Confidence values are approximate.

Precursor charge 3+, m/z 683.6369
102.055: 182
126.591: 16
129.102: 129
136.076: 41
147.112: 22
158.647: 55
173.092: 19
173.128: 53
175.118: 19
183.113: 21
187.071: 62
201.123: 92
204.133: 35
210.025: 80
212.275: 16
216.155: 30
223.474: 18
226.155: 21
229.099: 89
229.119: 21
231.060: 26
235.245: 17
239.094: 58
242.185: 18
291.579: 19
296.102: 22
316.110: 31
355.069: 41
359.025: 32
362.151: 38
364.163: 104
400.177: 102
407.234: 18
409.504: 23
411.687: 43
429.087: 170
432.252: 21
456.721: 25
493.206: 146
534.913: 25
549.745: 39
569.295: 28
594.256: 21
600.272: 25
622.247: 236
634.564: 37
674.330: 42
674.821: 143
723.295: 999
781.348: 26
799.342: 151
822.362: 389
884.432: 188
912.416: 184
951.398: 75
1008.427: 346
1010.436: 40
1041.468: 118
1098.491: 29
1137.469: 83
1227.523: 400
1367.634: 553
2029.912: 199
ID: PKDIDDDLEGEVTEEC(+57.02)GK
Reliability: 99%
Not ruled out: none found
Formula: C83H133N21O37S; Explained intensity: 63%; Bond coverage: 13 of 17; Protein: Poly(U)-binding-splicing factor PUF60 (PUF60, Q9UHX1); Order not fixed by the main ion series: P1-K2, D3-D5
Peaks accounted for:
102.055: 182 imm. E
126.591: 16 unknown
129.102: 129 y1-H2O
136.076: 41 unknown
147.112: 22 y1
158.647: 55 unknown
173.092: 19 unknown
173.128: 53 int. VT-CO
175.118: 19 unknown
183.113: 21 int. VT-H2O
187.071: 62 int. EG
201.123: 92 int. VT
204.133: 35 y2
210.025: 80 unknown
212.275: 16 unknown
216.155: 30 unknown
223.474: 18 unknown
226.155: 21 b2
229.099: 89 unknown
229.119: 21 int. DI
231.060: 26 int. DD
235.245: 17 unknown
239.094: 58 unknown
242.185: 18 unknown
291.579: 19 unknown
296.102: 22 unknown
316.110: 31 unknown
355.069: 41 unknown
359.025: 32 unknown
362.151: 38 y6^2
364.163: 104 y3
400.177: 102 b7^2
407.234: 18 unknown
409.504: 23 unknown
411.687: 43 y7^2
429.087: 170 unknown
432.252: 21 unknown
456.721: 25 b8^2
493.206: 146 y4
534.913: 25 unknown
549.745: 39 b10^2
569.295: 28 b5
594.256: 21 unknown
600.272: 25 unknown
622.247: 236 y5
634.564: 37 unknown
674.330: 42 unknown
674.821: 143 unknown
723.295: 999 y6
781.348: 26 unknown
799.342: 151 b7
822.362: 389 y7
884.432: 188 unknown
912.416: 184 unknown
951.398: 75 y8
1008.427: 346 y9
1010.436: 40 unknown
1041.468: 118 b9
1098.491: 29 b10
1137.469: 83 y10
1227.523: 400 b11
1367.634: 553 unknown
2029.912: 199 unknown

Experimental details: Biological source: Homo sapiens. The sample: strain: HCT116; material: cells; treatment: DSP crosslinking; extract: immunoprecipitation, on-bead tryptic digest. The proteins had been digested by trypsin. MS used: Q Exactive Plus. Fragment m/z values are singly charged equivalents where a charge could be assigned, and as recorded otherwise.